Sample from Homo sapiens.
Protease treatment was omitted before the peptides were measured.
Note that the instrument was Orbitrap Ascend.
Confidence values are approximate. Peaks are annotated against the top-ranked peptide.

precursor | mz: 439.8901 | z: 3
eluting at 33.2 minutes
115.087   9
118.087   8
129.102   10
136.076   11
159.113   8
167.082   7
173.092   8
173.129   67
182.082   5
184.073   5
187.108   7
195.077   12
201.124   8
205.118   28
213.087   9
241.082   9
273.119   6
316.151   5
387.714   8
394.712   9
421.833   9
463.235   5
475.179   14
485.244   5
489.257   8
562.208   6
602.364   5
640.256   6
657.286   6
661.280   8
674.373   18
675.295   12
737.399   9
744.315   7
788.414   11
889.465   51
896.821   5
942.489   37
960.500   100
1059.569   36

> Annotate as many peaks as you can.
489.257 y3 +QRW, 674.373 y5 +GK, 788.414 y6 +N, 394.712 y6 2+, 889.465 y7 +T, 960.500 y8 +A, 1059.569 y9 +V, 942.489 y8-H2O, 241.082 b2-H2O, 173.092 AT internal, 273.119 TNG internal

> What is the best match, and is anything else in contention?
EEVATNGKQRW
Conf.: firm
Runners-up: nothing close

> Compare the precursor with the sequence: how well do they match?
theoretical_mz=439.8897; error=+0.9 ppm.

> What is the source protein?
Protein-arginine deiminase type-2 (PADI2, Q9Y2J8), residues 59 to 69.

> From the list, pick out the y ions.
y3, y5, y6, y7, y8 and y9.

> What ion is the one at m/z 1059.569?
The signal at m/z 1059.569 corresponds to y9, namely the last 9 residues (VATNGKQRW), charge 1+.